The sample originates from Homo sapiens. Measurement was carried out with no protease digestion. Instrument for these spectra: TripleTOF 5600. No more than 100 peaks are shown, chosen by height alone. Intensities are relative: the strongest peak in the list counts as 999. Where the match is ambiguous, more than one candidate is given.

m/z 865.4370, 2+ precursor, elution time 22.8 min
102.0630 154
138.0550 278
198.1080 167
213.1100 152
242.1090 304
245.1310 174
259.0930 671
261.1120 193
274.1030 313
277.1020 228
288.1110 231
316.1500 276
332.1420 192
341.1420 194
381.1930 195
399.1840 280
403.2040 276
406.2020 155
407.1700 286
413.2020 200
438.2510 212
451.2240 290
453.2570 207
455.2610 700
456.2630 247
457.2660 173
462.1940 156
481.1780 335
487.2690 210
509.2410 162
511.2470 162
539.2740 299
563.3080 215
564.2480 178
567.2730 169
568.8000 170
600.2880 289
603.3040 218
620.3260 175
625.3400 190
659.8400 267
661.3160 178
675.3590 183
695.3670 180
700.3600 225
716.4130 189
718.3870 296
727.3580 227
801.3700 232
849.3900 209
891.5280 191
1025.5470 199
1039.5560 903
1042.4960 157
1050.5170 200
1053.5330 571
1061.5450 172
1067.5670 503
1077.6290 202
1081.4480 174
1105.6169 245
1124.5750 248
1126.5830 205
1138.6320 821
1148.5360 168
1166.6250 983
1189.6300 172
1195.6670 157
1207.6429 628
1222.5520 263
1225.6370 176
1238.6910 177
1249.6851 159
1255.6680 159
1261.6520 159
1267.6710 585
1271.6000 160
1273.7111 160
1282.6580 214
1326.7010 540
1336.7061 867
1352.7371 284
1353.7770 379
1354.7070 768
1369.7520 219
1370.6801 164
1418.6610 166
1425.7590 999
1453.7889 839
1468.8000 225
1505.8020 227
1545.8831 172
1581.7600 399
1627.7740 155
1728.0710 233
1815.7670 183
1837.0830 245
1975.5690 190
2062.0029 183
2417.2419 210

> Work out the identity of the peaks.
y2: 277.1020
y5: 564.2480
y11: 1271.6000
y12: 1418.6610
b6: 716.4130
b9: 1067.5670
b10: 1166.6250
b11: 1267.6710
b12: 1354.7070
b13: 1453.7889
y2-H2O: 259.0930
b9-NH3: 1050.5170
b11-H2O: 1249.6851
b11-H2O++: 625.3400
b12-H2O: 1336.7061
b13-H2O++: 718.3870
a9: 1039.5560
a10: 1138.6320
a12: 1326.7010
int SVE: 316.1500

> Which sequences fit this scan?
LPTFTRTSYVTSVEE, probability 99%

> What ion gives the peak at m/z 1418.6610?
m/z: 1418.6610 | Ion: y12 | Description: the last 12 residues (FTRTSYVTSVEE), charge 1+

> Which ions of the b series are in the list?
b6, b9, b10, b11, b12 and b13.

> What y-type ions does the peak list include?
y2, y5, y11 and y12.

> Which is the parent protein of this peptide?
Desmocollin-2 (DSC2, Q02487), residues 352 to 366.